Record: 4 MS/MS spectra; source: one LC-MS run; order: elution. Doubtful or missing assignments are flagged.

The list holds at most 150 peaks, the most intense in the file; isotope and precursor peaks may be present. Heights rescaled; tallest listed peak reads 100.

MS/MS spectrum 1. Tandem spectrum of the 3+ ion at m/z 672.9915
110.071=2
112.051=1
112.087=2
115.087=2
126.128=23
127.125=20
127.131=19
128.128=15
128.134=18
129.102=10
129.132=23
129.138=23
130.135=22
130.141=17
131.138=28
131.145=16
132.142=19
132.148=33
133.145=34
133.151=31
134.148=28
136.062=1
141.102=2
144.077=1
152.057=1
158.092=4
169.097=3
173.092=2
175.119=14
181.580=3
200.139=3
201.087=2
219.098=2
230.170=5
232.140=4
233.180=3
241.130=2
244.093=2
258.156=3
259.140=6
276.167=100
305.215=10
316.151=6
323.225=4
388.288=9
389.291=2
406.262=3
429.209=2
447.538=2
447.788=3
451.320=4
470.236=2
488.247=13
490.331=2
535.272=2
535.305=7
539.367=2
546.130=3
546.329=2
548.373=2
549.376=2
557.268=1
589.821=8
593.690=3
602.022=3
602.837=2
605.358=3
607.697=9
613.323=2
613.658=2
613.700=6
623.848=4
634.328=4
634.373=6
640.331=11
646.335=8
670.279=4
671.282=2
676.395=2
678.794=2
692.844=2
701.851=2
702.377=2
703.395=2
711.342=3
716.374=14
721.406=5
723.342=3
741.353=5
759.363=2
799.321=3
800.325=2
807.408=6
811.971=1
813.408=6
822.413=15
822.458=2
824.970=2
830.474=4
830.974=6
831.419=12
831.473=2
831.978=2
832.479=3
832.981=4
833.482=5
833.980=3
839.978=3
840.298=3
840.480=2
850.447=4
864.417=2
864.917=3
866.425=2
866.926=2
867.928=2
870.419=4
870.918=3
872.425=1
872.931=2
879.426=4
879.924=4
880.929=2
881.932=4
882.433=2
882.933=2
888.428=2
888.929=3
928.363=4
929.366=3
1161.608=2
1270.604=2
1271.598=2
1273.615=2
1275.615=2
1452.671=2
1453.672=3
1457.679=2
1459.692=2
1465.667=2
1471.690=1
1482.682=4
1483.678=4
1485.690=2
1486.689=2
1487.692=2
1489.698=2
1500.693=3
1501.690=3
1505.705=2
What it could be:
* [TMTpro]-TEVSETARPSS[Phospho]PDTR: probable, 95%
* [TMTpro]-TEVSETARPS[Phospho]SPDTR: outside chance, 5%
The fragments leave the site open.
Explained intensity: 66% | Protein match: Zinc finger BED domain-containing protein 4 (ZBED4, O75132)
Explained peaks (top candidate): 175.119 [y1] | 276.167 [y2] | 488.247 [y4] | 406.262 [b1] | 535.305 [b2] | 634.373 [b3] | 721.406 [b4] | 850.447 [b5] | 589.821 [b8++] | 158.092 [y1-NH3] | 258.156 [y2-H2O] | 259.140 [y2-NH3] | 470.236 [y4-H2O] | 557.268 [y5-H3PO4] | 741.353 [y7-H3PO4] | 535.272 [y10-H3PO4++] | 692.844 [y13-H3PO4++] | 703.395 [b4-H2O] | 1161.608 [b8-NH3] | 716.374 [b11-H3PO4++] | 822.413 [b13-H3PO4++] | 872.931 [b14-H3PO4++] | 822.458 [a5] | 640.331 [parent-H3PO4+++] | 173.092 [int(TA)] | 316.151 [int(EVS)] | 112.087 [imm R-NH3] | 305.215 [whole tag] | 126.128 [tag reporter] | 127.125 [tag reporter] | 127.131 [tag reporter] | 128.128 [tag reporter] | 128.134 [tag reporter] | 129.132 [tag reporter] | 129.138 [tag reporter] | 130.135 [tag reporter] | 130.141 [tag reporter] | 131.138 [tag reporter] | 131.145 [tag reporter] | 132.142 [tag reporter] | 132.148 [tag reporter] | 133.145 [tag reporter] | 133.151 [tag reporter] | 134.148 [tag reporter]

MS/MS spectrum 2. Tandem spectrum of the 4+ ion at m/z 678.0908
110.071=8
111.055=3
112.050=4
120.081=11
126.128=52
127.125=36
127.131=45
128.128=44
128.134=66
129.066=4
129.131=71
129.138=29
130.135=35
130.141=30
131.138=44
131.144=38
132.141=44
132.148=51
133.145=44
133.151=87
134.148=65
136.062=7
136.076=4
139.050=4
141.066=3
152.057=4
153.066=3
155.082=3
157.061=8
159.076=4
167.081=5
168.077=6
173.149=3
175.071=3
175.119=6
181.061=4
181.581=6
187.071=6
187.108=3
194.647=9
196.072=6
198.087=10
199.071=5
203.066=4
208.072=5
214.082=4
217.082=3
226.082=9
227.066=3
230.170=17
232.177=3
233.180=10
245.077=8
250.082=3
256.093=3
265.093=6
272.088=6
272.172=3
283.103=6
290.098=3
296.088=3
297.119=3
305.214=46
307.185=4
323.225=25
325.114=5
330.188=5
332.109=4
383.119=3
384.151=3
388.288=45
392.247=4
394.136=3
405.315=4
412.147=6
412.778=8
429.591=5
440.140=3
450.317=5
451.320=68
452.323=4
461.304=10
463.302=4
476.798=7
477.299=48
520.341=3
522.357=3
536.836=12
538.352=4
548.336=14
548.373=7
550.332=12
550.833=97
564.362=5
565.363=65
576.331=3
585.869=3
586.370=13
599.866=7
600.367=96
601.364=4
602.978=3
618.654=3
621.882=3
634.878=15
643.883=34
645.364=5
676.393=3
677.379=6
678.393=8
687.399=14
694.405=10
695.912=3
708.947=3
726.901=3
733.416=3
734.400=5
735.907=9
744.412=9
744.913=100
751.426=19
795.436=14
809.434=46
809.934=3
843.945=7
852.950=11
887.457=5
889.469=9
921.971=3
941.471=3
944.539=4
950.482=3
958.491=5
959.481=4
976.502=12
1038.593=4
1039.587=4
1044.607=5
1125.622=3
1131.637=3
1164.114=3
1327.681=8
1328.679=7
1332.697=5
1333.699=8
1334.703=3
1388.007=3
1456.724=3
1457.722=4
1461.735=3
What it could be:
* [TMTpro]-SK[TMTpro]EFVSSDES[Phospho]SSGENK[TMTpro]: uncertain, 50%
* [TMTpro]-SK[TMTpro]EFVSSDESS[Phospho]SGENK[TMTpro]: outside chance, 35%
* [TMTpro]-SK[TMTpro]EFVSSDESSS[Phospho]GENK[TMTpro]: outside chance, 10%
The fragments leave the site open.
Protein match: FACT complex subunit SSRP1 (SSRP1, Q08945)
Explained peaks (top candidate): 451.320 [y1] | 565.363 [y2] | 694.405 [y3] | 751.426 [y4] | 392.247 [b1] | 412.778 [b2++] | 477.299 [b3++] | 550.833 [b4++] | 600.367 [b5++] | 643.883 [b6++] | 687.399 [b7++] | 744.913 [b8++] | 809.434 [b9++] | 548.336 [y2-NH3] | 676.393 [y3-H2O] | 733.416 [y4-H2O] | 734.400 [y4-NH3] | 634.878 [b6-H2O++] | 735.907 [b8-H2O++] | 843.945 [b10-H3PO4++] | 887.457 [b11-H3PO4++] | 959.481 [b13-H3PO4++] | 157.061 [int(SS-H2O)] | 159.076 [int(GE-CO)] | 175.071 [int(SS)] | 187.071 [int(GE)] | 187.108 [int(VS)] | 203.066 [int(SD)] | 217.082 [int(DE-CO)] | 227.066 [int(DE-H2O)] | 245.077 [int(DE)] | 272.088 [int(SSD-H2O)] | 290.098 [int(SSD)] | 332.109 [int(SDE)] | 120.081 [imm F] | 305.214 [whole tag] | 126.128 [tag reporter] | 127.125 [tag reporter] | 127.131 [tag reporter] | 128.128 [tag reporter] | 128.134 [tag reporter] | 129.131 [tag reporter] | 129.138 [tag reporter] | 130.135 [tag reporter] | 130.141 [tag reporter] | 131.138 [tag reporter] | 131.144 [tag reporter] | 132.141 [tag reporter] | 132.148 [tag reporter] | 133.145 [tag reporter] | 133.151 [tag reporter] | 134.148 [tag reporter] | 452.323 [y1 isotope] | 809.934 [b9++ isotope]

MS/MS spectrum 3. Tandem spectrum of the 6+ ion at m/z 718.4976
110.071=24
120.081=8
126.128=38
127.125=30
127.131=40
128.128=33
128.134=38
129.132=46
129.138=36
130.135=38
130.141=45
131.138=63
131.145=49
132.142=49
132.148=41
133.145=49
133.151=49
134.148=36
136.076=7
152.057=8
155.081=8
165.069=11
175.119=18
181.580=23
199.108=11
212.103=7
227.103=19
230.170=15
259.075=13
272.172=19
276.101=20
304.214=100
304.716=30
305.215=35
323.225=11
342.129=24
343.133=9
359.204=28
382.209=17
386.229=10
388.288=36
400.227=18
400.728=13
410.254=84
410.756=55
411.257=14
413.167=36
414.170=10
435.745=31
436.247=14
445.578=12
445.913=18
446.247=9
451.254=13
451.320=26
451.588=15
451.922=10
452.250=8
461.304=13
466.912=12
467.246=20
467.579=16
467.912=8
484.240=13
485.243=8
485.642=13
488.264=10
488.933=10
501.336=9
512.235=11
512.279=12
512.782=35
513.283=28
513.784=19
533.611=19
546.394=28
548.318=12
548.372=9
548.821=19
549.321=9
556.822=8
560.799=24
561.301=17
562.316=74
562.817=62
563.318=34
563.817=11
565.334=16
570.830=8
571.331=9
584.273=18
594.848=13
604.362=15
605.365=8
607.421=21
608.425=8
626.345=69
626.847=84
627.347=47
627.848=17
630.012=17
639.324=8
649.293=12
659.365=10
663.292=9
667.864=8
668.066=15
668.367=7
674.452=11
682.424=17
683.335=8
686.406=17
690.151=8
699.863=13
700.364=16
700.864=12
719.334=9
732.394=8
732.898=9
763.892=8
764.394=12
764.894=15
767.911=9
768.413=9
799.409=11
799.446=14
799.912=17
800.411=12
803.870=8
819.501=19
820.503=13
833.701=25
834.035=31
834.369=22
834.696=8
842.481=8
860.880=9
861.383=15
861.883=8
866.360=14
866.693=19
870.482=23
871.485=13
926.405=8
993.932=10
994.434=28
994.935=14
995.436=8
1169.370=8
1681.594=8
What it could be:
* [TMTpro]-M[Oxidation]LPHAPGVQM[Oxidation]QAIPEDAVHEDS[Phospho]GDEDGEDPDK[TMTpro]R: secure, 99%
Explained intensity: 66% | Protein match: Histone deacetylase 2 (HDAC2, Q92769)
Explained peaks: 175.119 [y1] | 607.421 [y2] | 304.214 [y2++] | 819.501 [y4] | 410.254 [y4++] | 560.799 [y7++] | 452.250 [b1] | 565.334 [b2] | 799.446 [b4] | 400.227 [b4++] | 870.482 [b5] | 435.745 [b5++] | 512.782 [b7++] | 562.316 [b8++] | 626.345 [b9++] | 699.863 [b10++] | 763.892 [b11++] | 799.409 [b12++] | 860.880 [y13-H3PO4++] | 993.932 [y15-H3PO4++] | 501.336 [b2-CH4SO] | 342.129 [int(PED)] | 382.209 [int(PGVQ)] | 413.167 [int(PEDA)] | 512.235 [int(PEDAV)] | 649.293 [int(PEDAVH)] | 110.071 [imm H] | 305.215 [whole tag] | 126.128 [tag reporter] | 127.125 [tag reporter] | 127.131 [tag reporter] | 128.128 [tag reporter] | 128.134 [tag reporter] | 129.132 [tag reporter] | 129.138 [tag reporter] | 130.135 [tag reporter] | 130.141 [tag reporter] | 131.138 [tag reporter] | 131.145 [tag reporter] | 132.142 [tag reporter] | 132.148 [tag reporter] | 133.145 [tag reporter] | 133.151 [tag reporter] | 134.148 [tag reporter] | 304.716 [y2++ isotope] | 343.133 [int(PED) isotope] | 400.728 [b4++ isotope] | 410.756 [y4++ isotope] | 411.257 [y4++ 2nd isotope] | 414.170 [int(PEDA) isotope] | 436.247 [b5++ isotope] | 513.283 [b7++ isotope] | 513.784 [b7++ 2nd isotope] | 561.301 [y7++ isotope] | 562.817 [b8++ isotope] | 563.318 [b8++ 2nd isotope] | 563.817 [b8++ 3rd isotope] | 608.425 [y2 isotope] | 626.847 [b9++ isotope] | 627.347 [b9++ 2nd isotope] | 627.848 [b9++ 3rd isotope] | 700.364 [b10++ isotope] | 700.864 [b10++ 2nd isotope] | 764.394 [b11++ isotope] | 764.894 [b11++ 2nd isotope] | 799.912 [b12++ isotope] | 800.411 [b12++ 2nd isotope] | 820.503 [y4 isotope] | 861.383 [y13-H3PO4++ isotope] | 861.883 [y13-H3PO4++ 2nd isotope] | 871.485 [b5 isotope]

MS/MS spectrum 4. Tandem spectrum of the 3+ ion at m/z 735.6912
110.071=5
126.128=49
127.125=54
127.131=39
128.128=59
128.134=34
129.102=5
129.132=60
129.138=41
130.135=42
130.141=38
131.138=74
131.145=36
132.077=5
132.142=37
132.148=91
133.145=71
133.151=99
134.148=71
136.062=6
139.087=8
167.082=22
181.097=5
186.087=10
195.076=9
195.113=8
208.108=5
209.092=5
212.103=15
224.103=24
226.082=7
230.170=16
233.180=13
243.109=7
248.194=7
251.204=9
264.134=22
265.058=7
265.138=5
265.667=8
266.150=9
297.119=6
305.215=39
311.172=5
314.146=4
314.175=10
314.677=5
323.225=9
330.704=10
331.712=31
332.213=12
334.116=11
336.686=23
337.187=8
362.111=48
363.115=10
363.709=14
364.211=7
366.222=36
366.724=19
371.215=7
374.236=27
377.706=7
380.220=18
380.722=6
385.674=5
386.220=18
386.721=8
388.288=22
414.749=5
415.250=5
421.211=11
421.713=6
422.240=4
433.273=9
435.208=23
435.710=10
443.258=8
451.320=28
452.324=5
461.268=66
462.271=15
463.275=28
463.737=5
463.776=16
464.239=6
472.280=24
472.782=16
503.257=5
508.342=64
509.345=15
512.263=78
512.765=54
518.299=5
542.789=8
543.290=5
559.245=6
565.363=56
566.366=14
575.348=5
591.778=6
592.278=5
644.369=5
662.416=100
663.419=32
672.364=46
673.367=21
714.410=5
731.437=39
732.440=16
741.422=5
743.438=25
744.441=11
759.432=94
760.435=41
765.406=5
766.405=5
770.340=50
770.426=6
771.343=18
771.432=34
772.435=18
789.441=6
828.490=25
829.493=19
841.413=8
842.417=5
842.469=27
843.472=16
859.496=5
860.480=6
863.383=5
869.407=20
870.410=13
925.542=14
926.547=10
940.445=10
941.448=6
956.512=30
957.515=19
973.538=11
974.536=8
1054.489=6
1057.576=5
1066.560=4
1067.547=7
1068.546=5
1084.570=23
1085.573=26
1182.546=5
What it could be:
* [TMTpro]-S[Phospho]SPNVANQPPS[Phospho]PGGK[TMTpro]: favoured, 65%
* [TMTpro]-SS[Phospho]PNVANQPPS[Phospho]PGGK[TMTpro]: outside chance, 35%
The fragments leave the site open.
Protein match: Afadin (AFDN, P55196)
Explained peaks (top candidate): 451.320 [y1] | 508.342 [y2] | 565.363 [y3] | 662.416 [y4] | 331.712 [y4++] | 463.737 [y6++] | 512.263 [y7++] | 559.245 [b2] | 770.340 [b4] | 869.407 [b5] | 940.445 [b6] | 1054.489 [b7] | 1182.546 [b8] | 731.437 [y5-H3PO4] | 366.222 [y5-H3PO4++] | 828.490 [y6-H3PO4] | 414.749 [y6-H3PO4++] | 925.542 [y7-H3PO4] | 463.275 [y7-H3PO4++] | 503.257 [y7-H2O++] | 461.268 [b2-H3PO4] | 672.364 [b4-H3PO4] | 771.432 [b5-H3PO4] | 842.469 [b6-H3PO4] | 956.512 [b7-H3PO4] | 1084.570 [b8-H3PO4] | 841.413 [a5] | 186.087 [int(AN)] | 195.113 [int(PP)] | 212.103 [int(PN)] | 243.109 [int(NQ)] | 265.058 [int(PS[Phospho])] | 311.172 [int(PNV)] | 314.146 [int(ANQ)] | 362.111 [int(PPS[Phospho])] | 305.215 [whole tag] | 126.128 [tag reporter] | 127.125 [tag reporter] | 127.131 [tag reporter] | 128.128 [tag reporter] | 128.134 [tag reporter] | 129.132 [tag reporter] | 129.138 [tag reporter] | 130.135 [tag reporter] | 130.141 [tag reporter] | 131.138 [tag reporter] | 131.145 [tag reporter] | 132.142 [tag reporter] | 132.148 [tag reporter] | 133.145 [tag reporter] | 133.151 [tag reporter] | 134.148 [tag reporter] | 332.213 [y4++ isotope] | 363.115 [int(PPS[Phospho]) isotope] | 366.724 [y5-H3PO4++ isotope] | 415.250 [y6-H3PO4++ isotope] | 452.324 [y1 isotope] | 462.271 [b2-H3PO4 isotope] | 463.776 [y7-H3PO4++ isotope] | 509.345 [y2 isotope] | 512.765 [y7++ isotope] | 566.366 [y3 isotope] | 663.419 [y4 isotope] | 673.367 [b4-H3PO4 isotope] | 732.440 [y5-H3PO4 isotope] | 771.343 [b4 isotope] | 772.435 [b5-H3PO4 isotope] | 829.493 [y6-H3PO4 isotope] | 842.417 [a5 isotope] | 843.472 [b6-H3PO4 isotope] | 870.410 [b5 isotope] | 926.547 [y7-H3PO4 isotope] | 941.448 [b6 isotope] | 957.515 [b7-H3PO4 isotope] | 1085.573 [b8-H3PO4 isotope]

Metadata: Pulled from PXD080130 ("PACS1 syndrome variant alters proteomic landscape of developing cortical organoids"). Origin (species): Homo sapiens. Experimental condition: material: cortical organoids. Peptides were produced with trypsin as the protease. Note that the data were acquired on Orbitrap Fusion Lumos with HCD fragmentation.